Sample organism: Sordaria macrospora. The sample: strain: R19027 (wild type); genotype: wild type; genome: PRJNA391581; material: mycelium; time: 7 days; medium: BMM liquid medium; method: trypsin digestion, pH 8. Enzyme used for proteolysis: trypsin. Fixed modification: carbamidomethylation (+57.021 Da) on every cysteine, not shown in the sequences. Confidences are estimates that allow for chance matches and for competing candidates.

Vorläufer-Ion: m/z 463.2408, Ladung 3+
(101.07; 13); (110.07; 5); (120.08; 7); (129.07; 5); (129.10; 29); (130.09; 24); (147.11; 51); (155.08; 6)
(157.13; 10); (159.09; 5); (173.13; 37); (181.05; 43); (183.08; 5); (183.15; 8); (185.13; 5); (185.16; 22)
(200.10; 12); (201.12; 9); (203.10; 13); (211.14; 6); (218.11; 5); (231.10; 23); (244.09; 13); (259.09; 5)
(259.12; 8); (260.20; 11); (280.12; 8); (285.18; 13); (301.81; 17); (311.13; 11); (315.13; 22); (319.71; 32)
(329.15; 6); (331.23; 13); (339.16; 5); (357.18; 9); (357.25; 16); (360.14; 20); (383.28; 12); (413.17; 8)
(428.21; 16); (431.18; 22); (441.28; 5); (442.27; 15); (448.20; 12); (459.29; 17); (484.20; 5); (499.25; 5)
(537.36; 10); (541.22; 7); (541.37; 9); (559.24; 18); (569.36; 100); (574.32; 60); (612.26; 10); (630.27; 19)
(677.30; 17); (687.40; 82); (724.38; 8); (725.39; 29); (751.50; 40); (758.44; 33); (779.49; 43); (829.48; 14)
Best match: TEEAQAALDQALK
Estimated probability: 99%
Mods: none | Elemental formula: C58H98N16O23 | Matched intensity: 49% | Bond coverage: 11 of 12 | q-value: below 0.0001 | Protein: Coatomer subunit epsilon (SMACR_02690, A0A8S9A5W7) | Residues: 221-233 | Taxon: Sordaria macrospora | Order not fixed by the main ion series: T1-E2
Explained peaks: y6 at 687.40, y5 at 574.32, y1 at 147.11, y7 at 758.44, y1-H2O at 129.10, y1-NH3 at 130.09, b2 at 231.10, int. DQA at 315.13, b4 at 431.18, b3 at 360.14, b6 at 630.27, b5 at 559.24, y4 at 459.29, int. ALDQ at 428.21, y4-NH3 at 442.27, y8 at 829.48, y3 at 331.23, a2 at 203.10, Imm-Q at 101.07, y2 at 260.20, int. EAQ-H2O at 311.13, b6-H2O at 612.26, int. LDQ at 357.18, b4-H2O at 413.17, b5-H2O at 541.22, int. EAQ at 329.15, y4-H2O at 441.28
Likely also present: RLLWPIK, 2+, precursor 463.30. Ions: y3 at 357.25, b3 at 383.28, b4 at 569.36, b6 at 779.49